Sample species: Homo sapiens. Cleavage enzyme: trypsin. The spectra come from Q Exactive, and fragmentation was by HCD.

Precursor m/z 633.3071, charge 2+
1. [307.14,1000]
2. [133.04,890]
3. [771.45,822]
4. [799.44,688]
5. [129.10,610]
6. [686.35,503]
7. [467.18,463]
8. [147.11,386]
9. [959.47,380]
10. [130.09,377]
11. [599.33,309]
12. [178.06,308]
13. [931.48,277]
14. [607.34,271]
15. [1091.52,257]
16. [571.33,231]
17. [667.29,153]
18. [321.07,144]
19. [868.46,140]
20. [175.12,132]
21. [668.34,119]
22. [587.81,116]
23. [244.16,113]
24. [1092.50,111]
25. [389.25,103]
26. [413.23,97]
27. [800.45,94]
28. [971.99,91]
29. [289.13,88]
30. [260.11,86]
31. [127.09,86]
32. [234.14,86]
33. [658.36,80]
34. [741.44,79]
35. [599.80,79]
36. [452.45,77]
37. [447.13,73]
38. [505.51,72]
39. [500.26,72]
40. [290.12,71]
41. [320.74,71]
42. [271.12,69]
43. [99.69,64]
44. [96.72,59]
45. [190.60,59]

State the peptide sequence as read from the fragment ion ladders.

The precursor, m/z 633.3071 with charge state 2+, has neutral mass 1264.600 Da.

Reading the y ions from the C-terminus, with water plus a proton (19.018) as the start:
y1 147.11: +128.09 = K
y2 307.14: +160.03 = C(+57.02)
y3 467.18: +160.04 = C(+57.02)
y5 667.29: +200.11 = maybe L/I + S, or T + V; order not shown
Between the last y ion and the whole peptide (MH+): 598.32 = a gap, not read here

Series: b; read from: N-terminus; start: a proton (1.007):
b? 413.23: +412.22 = a gap, not read here
b? 500.26: +87.03 = S
b? 599.33: +99.07 = V
b? 686.35: +87.02 = S
b? 799.44: +113.09 = L/I
b? 959.47: +160.03 = C(+57.02)
Spacing between the final b ion and MH+ minus water: 288.13 = maybe C(+57.02) + K; order not shown

From these steps alone: {412.22}SVSLC(cam)C(cam)K. L = Leu or Ile.

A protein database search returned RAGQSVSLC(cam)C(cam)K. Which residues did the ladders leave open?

412.22 Da is RAGQ, whose residues add up to 412.218.
Total: 1264.602 Da calculated, 1264.600 Da from the precursor.

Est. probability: 0.99
Fragment annotation: 307.14 = y2, 133.04 = C(cam) immonium, 771.45 = a8, 799.44 = b8, 129.10 = y1-H2O, 686.35 = b7, 467.18 = y3, 147.11 = y1, 959.47 = b9, 130.09 = y1-NH3, 599.33 = b6, 931.48 = a9, 571.33 = a6, 667.29 = y5, 321.07 = internal-C(cam)C(cam), 668.34 = b7-H2O, 1092.50 = y10-NH3, 413.23 = b4, 289.13 = y2-H2O, 658.36 = a7, 500.26 = b5, 290.12 = y2-NH3